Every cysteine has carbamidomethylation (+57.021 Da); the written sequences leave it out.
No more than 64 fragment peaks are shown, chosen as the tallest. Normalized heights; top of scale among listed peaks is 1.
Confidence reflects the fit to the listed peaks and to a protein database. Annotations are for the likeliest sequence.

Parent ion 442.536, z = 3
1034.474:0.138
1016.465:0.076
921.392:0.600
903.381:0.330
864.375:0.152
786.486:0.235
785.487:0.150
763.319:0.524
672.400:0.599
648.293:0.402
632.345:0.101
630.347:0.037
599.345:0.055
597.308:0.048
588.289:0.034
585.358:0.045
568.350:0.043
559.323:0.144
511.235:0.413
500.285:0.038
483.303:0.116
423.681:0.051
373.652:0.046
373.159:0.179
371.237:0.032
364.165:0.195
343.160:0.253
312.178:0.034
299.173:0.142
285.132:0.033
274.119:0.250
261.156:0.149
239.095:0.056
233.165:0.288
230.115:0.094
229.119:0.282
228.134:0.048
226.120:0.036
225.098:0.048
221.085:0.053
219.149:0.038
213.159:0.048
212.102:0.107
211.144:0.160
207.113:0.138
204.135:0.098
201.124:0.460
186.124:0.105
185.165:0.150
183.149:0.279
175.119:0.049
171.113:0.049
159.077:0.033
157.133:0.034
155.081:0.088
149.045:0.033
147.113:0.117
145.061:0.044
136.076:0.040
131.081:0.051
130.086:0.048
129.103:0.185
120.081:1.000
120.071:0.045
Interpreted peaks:
147.113  y_1 +K
204.135  y_2 +G
364.165  y_3 +C
511.235  y_4 +F
648.293  y_5 +H
763.319  y_6 +N[Deamidated]
864.375  y_7 +T
921.392  y_8 +G
1034.474  y_9 +L
145.061  b_2 +GS
129.103  y_1-H2O
130.086  y_1-NH3
186.124  y_2-H2O
373.652  y_6-NH3²⁺
423.681  y_7-H2O²⁺
903.381  y_8-H2O
1016.465  y_9-H2O
274.119  b_3-H2O
131.081  internal-GT-CO
159.077  internal-GT
171.113  internal-LG
285.132  internal-HF
120.081  imm F
Proposed sequence: GSFLGTN[Deamidated]HFCGK (99%)
Modified residues: deamidation on N7; Chemical formula: C58H84N16O18S; Explained intensity: 50%; Observed mass: 1324.586 Da; Residues the ladder does not order: G1-S2

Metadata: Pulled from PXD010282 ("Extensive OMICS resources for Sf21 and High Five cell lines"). The study covers Spodoptera frugiperda and Trichoplusia ni. Experimental condition: strain: High Five; material: cells; extract: tryptic peptides, high pH reversed-phase prefractionated; method: MaxQuant Andromeda peak list, HCD FTMS. Enzyme used for proteolysis: trypsin. These are deconvoluted peaks, so an ion of higher charge, the precursor included, can appear at its 1+ m/z.